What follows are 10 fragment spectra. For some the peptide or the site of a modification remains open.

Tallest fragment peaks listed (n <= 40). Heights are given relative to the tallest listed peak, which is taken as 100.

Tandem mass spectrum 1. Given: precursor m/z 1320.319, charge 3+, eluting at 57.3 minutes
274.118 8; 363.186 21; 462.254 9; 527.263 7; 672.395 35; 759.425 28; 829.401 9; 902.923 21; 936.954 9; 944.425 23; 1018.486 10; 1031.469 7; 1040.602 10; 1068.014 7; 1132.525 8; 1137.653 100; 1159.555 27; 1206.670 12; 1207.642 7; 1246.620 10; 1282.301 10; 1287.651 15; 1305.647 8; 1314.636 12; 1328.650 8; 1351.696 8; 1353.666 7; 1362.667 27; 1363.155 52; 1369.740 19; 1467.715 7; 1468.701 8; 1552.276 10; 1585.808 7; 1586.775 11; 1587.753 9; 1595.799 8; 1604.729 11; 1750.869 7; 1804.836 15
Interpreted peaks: 363.186 y3 +SEK; 462.254 y4 +V; 672.395 y6 +PL; 759.425 y7 +S; 1040.602 y10 +PAI; 1137.653 y11 +P; 1467.715 y13 +YS[Phospho]; 1595.799 y14 +K; 274.118 b2 +SW; 829.401 b7; 944.425 b8 +D; 1031.469 b9 +S; 1159.555 b10 +K; 1604.729 b15; 1246.620 b23^2; 1206.670 y12-H3PO4; 1369.740 y13-H3PO4; 1351.696 y26-H3PO4^2; 527.263 b5-H2O; 1362.667 b25-H3PO4^2; 1287.651 p-H3PO4^3; 1314.636 p-NH3^3
Rank 1: SWASLFHDSKPSSSSPVAYVETKYS[Phospho]PPAISPLVSEK
Est. probability: 90%
Elemental formula: C177H269N42O59P
Precursor neutral mass: 3957.935 Da

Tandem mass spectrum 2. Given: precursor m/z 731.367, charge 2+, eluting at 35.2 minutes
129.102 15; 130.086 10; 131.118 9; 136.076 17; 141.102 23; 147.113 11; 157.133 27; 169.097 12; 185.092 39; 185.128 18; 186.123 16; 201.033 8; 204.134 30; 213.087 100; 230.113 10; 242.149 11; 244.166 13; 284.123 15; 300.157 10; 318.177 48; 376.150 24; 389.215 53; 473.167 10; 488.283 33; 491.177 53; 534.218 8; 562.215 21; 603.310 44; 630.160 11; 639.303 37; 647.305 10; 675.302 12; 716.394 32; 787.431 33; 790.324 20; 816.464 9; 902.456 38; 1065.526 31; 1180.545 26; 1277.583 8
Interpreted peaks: no assignments
Rank 1: unknown
Precursor neutral mass: 1460.719 Da

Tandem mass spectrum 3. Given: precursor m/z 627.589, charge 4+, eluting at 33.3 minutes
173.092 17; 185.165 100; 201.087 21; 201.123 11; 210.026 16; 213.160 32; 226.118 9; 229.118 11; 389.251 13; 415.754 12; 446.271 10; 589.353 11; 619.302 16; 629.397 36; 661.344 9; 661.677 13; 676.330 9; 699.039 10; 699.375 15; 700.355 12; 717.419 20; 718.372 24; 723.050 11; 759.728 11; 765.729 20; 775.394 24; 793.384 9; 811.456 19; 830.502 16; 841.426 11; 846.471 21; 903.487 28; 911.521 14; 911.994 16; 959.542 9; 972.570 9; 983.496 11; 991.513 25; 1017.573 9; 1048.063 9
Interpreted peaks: 389.251 y3 +NKK; 619.302 y5 +DD; 718.372 y6 +V; 846.471 y7 +K; 959.542 y8 +I; 811.456 y13^2; 991.513 y16^2 +C[Carbamidomethyl]AE; 1048.063 y17^2 +L; 699.039 y17^3; 765.729 y19^3 +EA; 213.160 b2 +LV; 700.355 y6-H2O; 185.165 a2; 173.092 internal-EA-CO; 201.087 internal-EA; 201.123 internal-VE-CO; 229.118 internal-VE; 699.375 y17^3+i
Rank 1: LVEALC[Carbamidomethyl]AEH[Carbamidomethyl]QINLIKVDDNKK
Est. probability: 30%
Precursor neutral mass: 2506.327 Da

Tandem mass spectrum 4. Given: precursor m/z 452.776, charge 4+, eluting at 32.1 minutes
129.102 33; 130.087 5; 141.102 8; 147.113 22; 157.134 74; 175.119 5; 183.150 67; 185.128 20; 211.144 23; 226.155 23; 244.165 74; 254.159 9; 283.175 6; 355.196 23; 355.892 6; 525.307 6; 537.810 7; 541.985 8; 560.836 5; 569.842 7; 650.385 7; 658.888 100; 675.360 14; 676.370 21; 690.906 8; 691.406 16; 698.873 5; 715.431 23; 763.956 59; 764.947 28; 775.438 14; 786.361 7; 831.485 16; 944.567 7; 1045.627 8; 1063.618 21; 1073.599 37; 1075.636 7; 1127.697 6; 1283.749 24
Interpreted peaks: 147.113 y1 +K; 244.165 y2 +P; 1063.618 y9; 658.888 y11^2 +PR; 715.431 y12^2 +L; 763.956 y13^2 +P; 541.985 y14^3 +P; 185.128 b2 +AL; 831.485 b15^2; 129.102 y1-H2O; 130.087 y1-NH3; 226.155 y2-H2O; 355.196 y3-H2O; 560.836 b11-NH3^2; 157.134 a2; 183.150 internal-LP-CO; 211.144 internal-LP; 254.159 internal-PR; 283.175 internal-PK[Carbamidomethyl]
Rank 1: ALPPLPRPPTPK[Carbamidomethyl]LEPK
Est. probability: 35%
Precursor neutral mass: 1807.075 Da

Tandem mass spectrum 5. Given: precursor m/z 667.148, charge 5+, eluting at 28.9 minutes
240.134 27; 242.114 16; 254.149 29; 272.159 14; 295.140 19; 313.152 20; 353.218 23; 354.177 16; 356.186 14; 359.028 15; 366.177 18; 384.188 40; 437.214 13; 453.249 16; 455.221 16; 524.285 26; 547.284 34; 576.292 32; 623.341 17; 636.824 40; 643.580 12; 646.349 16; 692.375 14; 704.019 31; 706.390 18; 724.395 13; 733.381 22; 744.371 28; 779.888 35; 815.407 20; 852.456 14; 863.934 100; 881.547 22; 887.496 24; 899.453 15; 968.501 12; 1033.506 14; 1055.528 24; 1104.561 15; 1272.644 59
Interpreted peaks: 1104.561 y9; 1272.644 y11 +PA; 636.824 y11^2; 744.371 y14^2 +GSA; 779.888 y15^2 +A; 815.407 y16^2 +A; 863.934 y17^2 +P; 899.453 y18^2 +A; 1055.528 y22^2; 704.019 y22^3; 272.159 b3 +LAS; 724.395 b9; 254.149 b3-H2O; 353.218 b4-H2O; 706.390 b9-H2O; 240.134 internal-AAP; 242.114 internal-PGS; 313.152 internal-APGS; 354.177 internal-PAGGA; 384.188 internal-PGSAA; 453.249 internal-PAGGAV
Rank 1: LASVPAGGAVAVSAAPGSAAPAAGSAPAAAEEKK[Carbamidomethyl]DEK
Est. probability: 15%
Not ruled out: LASVPAGGAVAVSAAPGSAAPAAGSAPAAAEEK[Carbamidomethyl]KDEK, probability 5%; LASVPAGGAVAVSAAPGSAAPAAGSAPAAAEEKKD[Carbamidomethyl]EK, probability 5%; LASVPAGGAVAVSAAPGSAAPAAGSAPAAAEEKKDE[Carbamidomethyl]K, probability 5%
The fragments leave the site open.
Precursor neutral mass: 3330.704 Da

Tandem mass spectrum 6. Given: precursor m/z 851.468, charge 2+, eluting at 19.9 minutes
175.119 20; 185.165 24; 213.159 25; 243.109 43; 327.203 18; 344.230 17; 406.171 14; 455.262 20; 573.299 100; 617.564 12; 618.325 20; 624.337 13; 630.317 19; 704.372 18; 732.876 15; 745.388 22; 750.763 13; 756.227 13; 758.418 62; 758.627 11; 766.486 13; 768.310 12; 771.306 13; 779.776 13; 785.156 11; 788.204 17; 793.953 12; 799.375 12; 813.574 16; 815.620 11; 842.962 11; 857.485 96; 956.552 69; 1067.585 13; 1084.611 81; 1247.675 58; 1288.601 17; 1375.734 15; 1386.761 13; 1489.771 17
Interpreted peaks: 175.119 y1 +R; 573.299 y5; 758.418 y6 +K[Carbamidomethyl]; 857.485 y7 +V; 956.552 y8 +V; 1084.611 y9 +Q; 1247.675 y10 +Y; 624.337 y10^2; 1375.734 y11 +Q; 1489.771 y12 +N; 745.388 y12^2; 213.159 b2 +VI; 327.203 b3 +N; 455.262 b4 +Q; 618.325 b5 +Y; 1067.585 y9-NH3; 185.165 a2; 842.962 p-NH3^2; 243.109 internal-NQ; 406.171 internal-NQY
Rank 1: VINQYQVVK[Carbamidomethyl]PTAER
Est. probability: 70%
Precursor neutral mass: 1700.921 Da

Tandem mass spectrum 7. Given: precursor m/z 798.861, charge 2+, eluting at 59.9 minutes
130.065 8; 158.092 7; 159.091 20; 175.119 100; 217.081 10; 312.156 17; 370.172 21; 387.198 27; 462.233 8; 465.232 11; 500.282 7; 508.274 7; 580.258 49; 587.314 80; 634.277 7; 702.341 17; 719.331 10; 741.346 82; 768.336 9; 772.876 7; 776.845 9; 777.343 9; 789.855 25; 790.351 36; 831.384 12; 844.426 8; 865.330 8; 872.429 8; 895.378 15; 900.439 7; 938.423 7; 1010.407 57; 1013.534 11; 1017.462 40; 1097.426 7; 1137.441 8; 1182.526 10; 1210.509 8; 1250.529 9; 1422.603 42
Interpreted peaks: 175.119 y1 +R; 387.198 y3 +PD; 500.282 y4 +L; 587.314 y5 +S; 702.341 y6 +D; 831.384 y7 +E; 1017.462 y8 +W; 634.277 y10^2 +LD[Cation:Na]; 741.346 y12^2 +TI; 217.081 b2 +DT; 580.258 b5 +ILD[Cation:Na]; 895.378 b7 +WE; 1010.407 b8 +D; 1422.603 b12; 158.092 y1-NH3; 370.172 y3-NH3; 1137.441 y9-NH3; 1250.529 y10-NH3; 312.156 b3-H2O; 789.855 p-H2O^2; 790.351 p-NH3^2; 465.232 internal-TILD[Cation:Na]; 159.091 imm(W)
Rank 1: DTILDWEDSLPDR, carrying a sodium ion in place of a proton (+21.982 Da) at an undetermined site
Est. probability: 90%
Precursor neutral mass: 1595.707 Da

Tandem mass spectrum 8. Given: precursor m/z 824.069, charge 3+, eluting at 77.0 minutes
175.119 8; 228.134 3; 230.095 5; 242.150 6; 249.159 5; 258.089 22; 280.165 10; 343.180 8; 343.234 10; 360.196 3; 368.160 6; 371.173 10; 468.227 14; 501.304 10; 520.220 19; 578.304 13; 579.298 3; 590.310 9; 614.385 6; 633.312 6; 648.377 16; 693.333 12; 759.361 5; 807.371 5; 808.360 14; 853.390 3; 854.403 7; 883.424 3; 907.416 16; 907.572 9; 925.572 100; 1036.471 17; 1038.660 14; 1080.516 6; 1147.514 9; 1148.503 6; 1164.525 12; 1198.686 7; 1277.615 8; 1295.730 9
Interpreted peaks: 175.119 y1 +R; 360.196 y3 +GQ; 578.304 y5 +FA; 693.333 y6 +D; 808.360 y7 +N[Deamidated]; 907.416 y8 +V; 1036.471 y9 +E; 1164.525 y10 +Q; 1277.615 y11 +L; 853.390 b7; 1080.516 b9 +VQ; 1147.514 y10-NH3
Rank 1: FSQQQSFVQILQEVN[Deamidated]DFAGQR
Est. probability: 98%
Elemental formula: C109H164N30O36
Precursor neutral mass: 2469.185 Da

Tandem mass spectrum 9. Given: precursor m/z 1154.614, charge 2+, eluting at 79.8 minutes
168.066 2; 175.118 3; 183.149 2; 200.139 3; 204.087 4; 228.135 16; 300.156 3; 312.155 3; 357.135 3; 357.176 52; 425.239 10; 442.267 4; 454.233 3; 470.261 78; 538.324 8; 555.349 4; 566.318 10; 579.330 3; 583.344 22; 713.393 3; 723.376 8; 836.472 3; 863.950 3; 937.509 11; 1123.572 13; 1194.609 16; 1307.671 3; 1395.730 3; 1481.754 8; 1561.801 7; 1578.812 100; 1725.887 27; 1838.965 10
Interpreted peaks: 175.118 y1 +R; 579.330 y5; 723.376 y7 +GS; 937.509 y9 +TL; 1123.572 y11 +GE; 1194.609 y12 +A; 1481.754 y15 +SSL; 1578.812 y16 +P; 1725.887 y17 +F; 1838.965 y18 +L; 228.135 b2 +[Carbamidomethyl]-LG; 357.176 b3 +E; 470.261 b4 +L; 583.344 b5 +L; 200.139 a2; 442.267 a4; 555.349 a5; 300.156 internal-GEL
Rank 1: [Carbamidomethyl]-LGELLFPSSLAGETLGSFSGLR
Est. probability: 70%
Precursor neutral mass: 2307.213 Da

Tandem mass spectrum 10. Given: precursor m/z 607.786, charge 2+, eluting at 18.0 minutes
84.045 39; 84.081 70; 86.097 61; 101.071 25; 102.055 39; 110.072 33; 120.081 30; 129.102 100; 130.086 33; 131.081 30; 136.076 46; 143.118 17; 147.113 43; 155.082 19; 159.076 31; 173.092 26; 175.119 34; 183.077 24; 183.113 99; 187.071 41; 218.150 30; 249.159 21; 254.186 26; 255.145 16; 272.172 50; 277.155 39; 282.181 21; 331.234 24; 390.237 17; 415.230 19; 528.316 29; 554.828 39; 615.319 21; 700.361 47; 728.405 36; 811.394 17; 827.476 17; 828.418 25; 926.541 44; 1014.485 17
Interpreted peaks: 175.119 y1 +R; 272.172 y2 +P; 415.230 y3 +E[Methyl]; 528.316 y4 +I; 700.361 y6 +GD; 828.418 y7 +Q; 1014.485 y9 +GE; 255.145 y2-NH3; 811.394 y7-NH3; 183.077 b2-H2O; 102.055 a1; 173.092 a2; 84.045 imm(E-H2O); 86.097 imm(L/I); 101.071 imm(Q)
Rank 1: EAGEQGDIE[Methyl]PR
Est. probability: 90%
Elemental formula: C49H79N15O21
Precursor neutral mass: 1213.557 Da

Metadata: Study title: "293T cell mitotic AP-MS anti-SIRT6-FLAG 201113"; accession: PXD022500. The analysed material came from Homo sapiens. The study asks how SIRT6 and the anaphase-promoting complex (APC/C) regulate each other during mitosis. HEK293T cells stably expressing FLAG-tagged SIRT6 or an empty vector were arrested in mitosis with paclitaxel, and anti-FLAG immunoprecipitates were analysed by affinity purification mass spectrometry to find SIRT6 interaction partners. The sample: strain: HEK293T; material: cells; treatment: paclitaxel (mitotic arrest); time: mitosis; medium: DMEM with 10% fetal bovine serum; extract: anti-FLAG immunoprecipitation, in-gel digest. The protease used was trypsin. Spectra were acquired by HCD fragmentation; the instrument was Q Exactive HF.